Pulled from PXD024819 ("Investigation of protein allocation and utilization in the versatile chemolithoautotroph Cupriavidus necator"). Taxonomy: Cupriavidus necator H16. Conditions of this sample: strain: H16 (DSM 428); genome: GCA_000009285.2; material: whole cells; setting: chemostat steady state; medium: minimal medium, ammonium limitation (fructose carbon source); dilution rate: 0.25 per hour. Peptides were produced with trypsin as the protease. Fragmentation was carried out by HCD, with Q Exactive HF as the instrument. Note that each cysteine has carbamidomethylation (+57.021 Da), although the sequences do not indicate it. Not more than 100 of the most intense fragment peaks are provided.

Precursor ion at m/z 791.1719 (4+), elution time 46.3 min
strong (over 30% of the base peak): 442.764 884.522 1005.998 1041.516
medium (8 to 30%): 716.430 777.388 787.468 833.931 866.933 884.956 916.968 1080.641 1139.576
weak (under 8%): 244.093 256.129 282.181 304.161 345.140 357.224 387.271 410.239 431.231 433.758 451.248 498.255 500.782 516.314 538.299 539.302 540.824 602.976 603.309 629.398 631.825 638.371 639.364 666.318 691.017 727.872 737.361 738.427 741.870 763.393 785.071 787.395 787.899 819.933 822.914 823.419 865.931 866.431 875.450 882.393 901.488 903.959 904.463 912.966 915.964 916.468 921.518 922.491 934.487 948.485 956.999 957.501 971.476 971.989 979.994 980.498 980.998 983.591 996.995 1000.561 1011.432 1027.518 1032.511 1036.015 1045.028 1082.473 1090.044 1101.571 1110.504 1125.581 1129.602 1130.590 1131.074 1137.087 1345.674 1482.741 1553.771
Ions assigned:
244.093 → internal GAD
256.129 → internal PAS
345.140 → internal TGAD
357.224 → b3
387.271 → y3
433.758 → y8-H2O^2
442.764 → y8^2
451.248 → b9^2
498.255 → internal PASLE
500.782 → b10^2
516.314 → y4
540.824 → y10^2
629.398 → y5
639.364 → b7
716.430 → y6
738.427 → b8
741.870 → b14^2
777.388 → b15^2
787.468 → y7
833.931 → b16^2
875.450 → b17-H2O^2
884.522 → y8
901.488 → b9
903.959 → b18-H2O^2
904.463 → b18-H2O^2 M+1
912.966 → b18^2
948.485 → b19^2
957.501 → y19-H2O^2
983.591 → y9
996.995 → b20-H2O^2
1000.561 → b10
1005.998 → b20^2
1032.511 → b21-H2O^2
1041.516 → b21^2
1080.641 → y10
1090.044 → b22^2
1129.602 → b11
1139.576 → b23^2
1345.674 → b13
1482.741 → b14
1553.771 → b15
Top candidate: LSRPGGAVYVETDHALTGADAPVPASLEIVR
Match confidence: 99%
Modifications: none; Chemical formula: C139H225N39O45; Monoisotopic mass: 3160.6517 Da; Error: +2.2 ppm; Share of listed intensity explained: 75%; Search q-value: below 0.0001; Measured neutral mass: 3160.658 Da